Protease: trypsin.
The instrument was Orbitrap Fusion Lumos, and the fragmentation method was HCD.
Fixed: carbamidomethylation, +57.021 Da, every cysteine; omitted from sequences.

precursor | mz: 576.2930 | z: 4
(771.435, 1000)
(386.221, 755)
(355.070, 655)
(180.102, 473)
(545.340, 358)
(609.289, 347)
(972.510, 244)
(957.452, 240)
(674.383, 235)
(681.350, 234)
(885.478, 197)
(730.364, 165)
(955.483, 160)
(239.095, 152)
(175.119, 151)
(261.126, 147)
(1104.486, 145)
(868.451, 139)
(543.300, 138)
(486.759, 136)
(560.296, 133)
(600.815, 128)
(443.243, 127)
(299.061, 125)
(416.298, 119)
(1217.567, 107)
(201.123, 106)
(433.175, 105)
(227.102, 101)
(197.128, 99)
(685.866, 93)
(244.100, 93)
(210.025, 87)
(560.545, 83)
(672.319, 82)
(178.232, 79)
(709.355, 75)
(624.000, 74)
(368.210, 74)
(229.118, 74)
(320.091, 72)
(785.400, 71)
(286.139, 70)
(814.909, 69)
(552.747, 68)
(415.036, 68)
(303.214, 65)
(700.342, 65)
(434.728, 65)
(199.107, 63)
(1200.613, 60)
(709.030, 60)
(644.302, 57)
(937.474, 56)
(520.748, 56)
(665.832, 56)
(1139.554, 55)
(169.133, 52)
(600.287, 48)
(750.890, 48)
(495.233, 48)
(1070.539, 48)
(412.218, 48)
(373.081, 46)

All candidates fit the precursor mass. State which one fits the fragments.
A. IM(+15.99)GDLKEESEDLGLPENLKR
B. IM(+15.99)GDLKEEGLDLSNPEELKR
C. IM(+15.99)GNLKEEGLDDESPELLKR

Select B (IM(+15.99)GDLKEEGLDLSNPEELKR).

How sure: firm
Annotation: 175.119: y1, 197.128: b2-CH4SO, 199.107: int. PE-CO, 201.123: int. LS, 227.102: int. PE, 229.118: int. DL, 261.126: b2, 286.139: int. GDL, 303.214: y2, 320.091: int. M(+15.99)GD, 386.221: y6(2+), 412.218: int. LSNP, 416.298: y3, 433.175: b4, 434.728: y7-NH3(2+), 443.243: y7(2+), 486.759: y8(2+), 495.233: b9(2+), 543.300: y9(2+), 545.340: y4, 560.296: p-CH4SO(4+), 560.545: p-CH4SO(4+) M+1, 600.287: b11-H2O(2+), 600.815: y10(2+), 609.289: b11(2+), 624.000: y16(3+), 665.832: b12(2+), 674.383: y5, 681.350: y18(3+), 685.866: y12(2+), 700.342: b13-H2O(2+), 730.364: y19(3+), 771.435: y6, 868.451: y7-NH3, 885.478: y7, 955.483: y8-NH3, 972.510: y8, 1200.613: y10, 1217.567: b11